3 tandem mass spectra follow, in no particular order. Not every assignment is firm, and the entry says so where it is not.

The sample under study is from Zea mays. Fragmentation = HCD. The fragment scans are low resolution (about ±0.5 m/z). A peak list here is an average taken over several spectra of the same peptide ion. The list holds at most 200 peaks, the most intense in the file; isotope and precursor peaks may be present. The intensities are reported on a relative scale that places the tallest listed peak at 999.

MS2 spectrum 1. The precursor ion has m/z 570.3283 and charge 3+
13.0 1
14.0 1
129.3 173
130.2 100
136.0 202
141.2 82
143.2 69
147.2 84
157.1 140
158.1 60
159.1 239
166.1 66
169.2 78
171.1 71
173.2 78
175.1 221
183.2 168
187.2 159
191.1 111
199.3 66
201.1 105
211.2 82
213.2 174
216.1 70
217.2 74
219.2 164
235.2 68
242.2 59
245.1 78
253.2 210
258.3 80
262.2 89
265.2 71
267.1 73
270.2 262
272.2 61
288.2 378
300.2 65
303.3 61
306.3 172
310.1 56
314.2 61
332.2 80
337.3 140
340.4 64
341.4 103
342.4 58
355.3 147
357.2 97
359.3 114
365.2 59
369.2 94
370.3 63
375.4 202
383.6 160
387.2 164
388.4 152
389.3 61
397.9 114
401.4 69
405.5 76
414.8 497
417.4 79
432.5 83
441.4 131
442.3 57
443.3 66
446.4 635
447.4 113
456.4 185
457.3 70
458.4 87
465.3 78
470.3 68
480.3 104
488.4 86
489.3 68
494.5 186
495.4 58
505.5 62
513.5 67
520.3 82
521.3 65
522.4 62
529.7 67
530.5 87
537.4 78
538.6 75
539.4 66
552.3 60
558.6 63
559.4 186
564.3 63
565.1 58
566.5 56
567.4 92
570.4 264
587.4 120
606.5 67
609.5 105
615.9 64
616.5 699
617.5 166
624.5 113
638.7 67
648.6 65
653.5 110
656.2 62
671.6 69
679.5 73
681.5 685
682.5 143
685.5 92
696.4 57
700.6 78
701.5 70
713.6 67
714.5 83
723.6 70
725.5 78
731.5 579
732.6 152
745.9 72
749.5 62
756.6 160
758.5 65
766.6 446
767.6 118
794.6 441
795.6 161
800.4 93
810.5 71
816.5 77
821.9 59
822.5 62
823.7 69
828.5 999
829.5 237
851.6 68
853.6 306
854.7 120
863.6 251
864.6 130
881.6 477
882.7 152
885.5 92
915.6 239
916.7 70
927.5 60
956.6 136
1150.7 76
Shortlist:
  LRPLGSGLSPN[Deamidated]GIALSR - 99%
Calculated mass: 1707.9632 Da
Explained peaks: y1 +R (175.1), y2 +S (262.2), y3 +L (375.4), y4 +A (446.4), y5 +I (559.4), y6 +G (616.5), y7 +N[Deamidated] (731.5), y8 +P (828.5), y8++ (414.8), y9 +S (915.6), y9++ (458.4), b2 +LR (270.2), b5 +PLG (537.4), b6 +S (624.5), b7 +G (681.5), b7++ (341.4), b8 +L (794.6), b8++ (397.9), b9 +S (881.6), b9++ (441.4), b12 +PN[Deamidated]G (1150.7), b9-H2O (863.6), b9-H2O++ (432.5), a7 (653.5), y4 isotope (447.4), y6 isotope (617.5), b7 isotope (682.5), y7 isotope (732.6), b8 isotope (795.6), y8 isotope (829.5), b9-H2O isotope (864.6), b9 isotope (882.7), y9 isotope (916.7)

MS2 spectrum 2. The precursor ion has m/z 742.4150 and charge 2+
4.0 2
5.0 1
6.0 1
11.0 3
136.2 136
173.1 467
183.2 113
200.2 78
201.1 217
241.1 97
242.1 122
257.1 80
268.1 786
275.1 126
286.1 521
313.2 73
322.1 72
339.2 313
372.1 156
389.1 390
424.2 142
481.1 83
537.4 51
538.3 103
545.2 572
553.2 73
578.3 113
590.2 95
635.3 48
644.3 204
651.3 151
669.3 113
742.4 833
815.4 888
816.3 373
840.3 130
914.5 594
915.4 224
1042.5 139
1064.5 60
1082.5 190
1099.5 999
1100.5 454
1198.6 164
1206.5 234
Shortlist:
  LATVGQVGNVGVNQK - 99%
Calculated mass: 1482.8154 Da
Explained peaks: y2 +QK (275.1), y3 +N (389.1), y5 +GV (545.2), y6 +V (644.3), y8 +GN (815.4), y9 +V (914.5), y10 +Q (1042.5), y11 +G (1099.5), y12 +V (1198.6), b3 +LAT (286.1), b7 (669.3), b9 +GN (840.3), y2-H2O (257.1), y3-NH3 (372.1), y11-NH3 (1082.5), b3-H2O (268.1), b5-H2O (424.2), b6-NH3 (553.2), b7-H2O (651.3), y8 isotope (816.3), y9 isotope (915.4), y11 isotope (1100.5)

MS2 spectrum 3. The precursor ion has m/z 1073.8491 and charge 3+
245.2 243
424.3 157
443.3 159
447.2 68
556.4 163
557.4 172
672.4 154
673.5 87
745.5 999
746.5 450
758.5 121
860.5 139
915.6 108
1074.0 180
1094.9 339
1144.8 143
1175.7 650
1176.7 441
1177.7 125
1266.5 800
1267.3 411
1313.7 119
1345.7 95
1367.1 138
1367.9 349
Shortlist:
  QSASLSDPFVVLETTSSSAHPFADPLDESGK - 60%
Explained peaks: y7 (745.5), y8 +D (860.5), y11 +PFA (1175.7), y21++ (1094.9), y24++ +PFV (1266.5), y26++ +SD (1367.1), b6-H2O (556.4), b6-NH3 (557.4), b7-NH3 (672.4), a8 (758.5), a13 (1345.7), b9-H2O or y18-NH3++ (915.6), b7-NH3 isotope (673.5), y7 isotope (746.5), y11 isotope (1176.7)